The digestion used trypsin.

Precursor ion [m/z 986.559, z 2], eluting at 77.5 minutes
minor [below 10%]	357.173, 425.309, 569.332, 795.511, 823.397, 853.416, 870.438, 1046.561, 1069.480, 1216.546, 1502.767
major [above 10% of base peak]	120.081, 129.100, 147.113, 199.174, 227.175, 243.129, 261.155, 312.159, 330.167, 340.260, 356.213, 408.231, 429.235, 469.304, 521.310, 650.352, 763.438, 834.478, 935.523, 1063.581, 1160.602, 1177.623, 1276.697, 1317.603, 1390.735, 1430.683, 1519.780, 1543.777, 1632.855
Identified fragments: 147.113 (y1) | 261.155 (y2) | 408.231 (y3) | 521.310 (y4) | 650.352 (y5) | 763.438 (y6) | 834.478 (y7) | 935.523 (y8) | 1063.581 (y9) | 1177.623 (y10) | 1276.697 (y11) | 1390.735 (y12) | 1519.780 (y13) | 1632.855 (y14) | 227.175 (b2) | 340.260 (b3) | 795.511 (b7) | 1046.561 (y9-NH3) | 1160.602 (y10-NH3) | 1502.767 (y13-NH3) | 469.304 (internal LLLE) | 120.081 (F immonium)
Assignment: ILLLENVNQTAIEIFNK (very strong, 99%)
PTMs: none
Formula: C90H150N22O27
Share of listed intensity explained: 67%
Measured neutral mass: 1971.103 Da